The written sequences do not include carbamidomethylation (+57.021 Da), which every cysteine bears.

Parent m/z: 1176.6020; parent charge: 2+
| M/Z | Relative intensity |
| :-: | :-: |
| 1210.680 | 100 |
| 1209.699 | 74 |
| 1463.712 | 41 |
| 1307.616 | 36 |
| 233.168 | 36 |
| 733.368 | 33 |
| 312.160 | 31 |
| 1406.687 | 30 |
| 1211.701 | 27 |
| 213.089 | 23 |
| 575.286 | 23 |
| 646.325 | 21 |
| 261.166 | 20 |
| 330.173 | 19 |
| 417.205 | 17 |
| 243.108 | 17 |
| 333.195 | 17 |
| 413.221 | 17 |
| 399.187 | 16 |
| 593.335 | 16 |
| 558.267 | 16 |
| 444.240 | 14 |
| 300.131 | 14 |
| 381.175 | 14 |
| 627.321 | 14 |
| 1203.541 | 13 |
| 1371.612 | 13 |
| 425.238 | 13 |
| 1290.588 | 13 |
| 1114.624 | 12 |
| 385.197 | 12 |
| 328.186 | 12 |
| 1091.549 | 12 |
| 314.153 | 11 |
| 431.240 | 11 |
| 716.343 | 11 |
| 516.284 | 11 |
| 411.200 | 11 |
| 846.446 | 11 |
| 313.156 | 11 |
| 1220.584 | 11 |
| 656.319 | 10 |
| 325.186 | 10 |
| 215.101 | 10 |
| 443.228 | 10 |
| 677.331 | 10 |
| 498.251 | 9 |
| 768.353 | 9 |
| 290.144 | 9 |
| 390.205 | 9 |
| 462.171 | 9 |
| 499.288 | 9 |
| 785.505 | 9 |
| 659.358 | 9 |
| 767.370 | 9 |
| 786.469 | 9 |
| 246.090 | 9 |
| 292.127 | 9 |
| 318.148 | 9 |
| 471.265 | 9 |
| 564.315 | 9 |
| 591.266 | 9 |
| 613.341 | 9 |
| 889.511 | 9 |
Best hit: LFSTLDVLGVSEMNLSANQWK
Estimated confidence: 99%
Runners-up: none
PTMs: none
Molecular formula: C105H166N26O33S
Calculated mass: 2351.1831 Da
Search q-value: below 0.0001
Order not shown by the fragments: L1-F2, S3-L8, M13-N14, S16-Q19, W20-K21
Peaks accounted for: 333.195 -> y(2) +WK, 733.368 -> y(6), 846.446 -> y(7) +L, 1091.549 -> y(9) +MN, 1220.584 -> y(10) +E, 1307.616 -> y(11) +S, 1406.687 -> y(12) +V, 1463.712 -> y(13) +G, 261.166 -> b(2) +LF, 889.511 -> b(8), 558.267 -> y(4)-NH3, 716.343 -> y(6)-NH3, 1290.588 -> y(11)-NH3, 1114.624 -> b(11)-H2O, 233.168 -> a(2), 417.205 -> int. STLD, 462.171 -> int. SEMN

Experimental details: Derived from Oncorhynchus mykiss. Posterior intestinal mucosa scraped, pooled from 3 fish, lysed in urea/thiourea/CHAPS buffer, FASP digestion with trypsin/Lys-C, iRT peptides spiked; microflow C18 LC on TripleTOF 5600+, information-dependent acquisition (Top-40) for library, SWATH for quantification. Sample conditions: material: posterior intestinal mucosa; treatment: Yersinia ruckeri biotype 2 (A7959-11) bath exposure; time: 3 days post exposure; extract: FASP tryptic digest. Cleaved with trypsin. Recorded on TripleTOF 5600.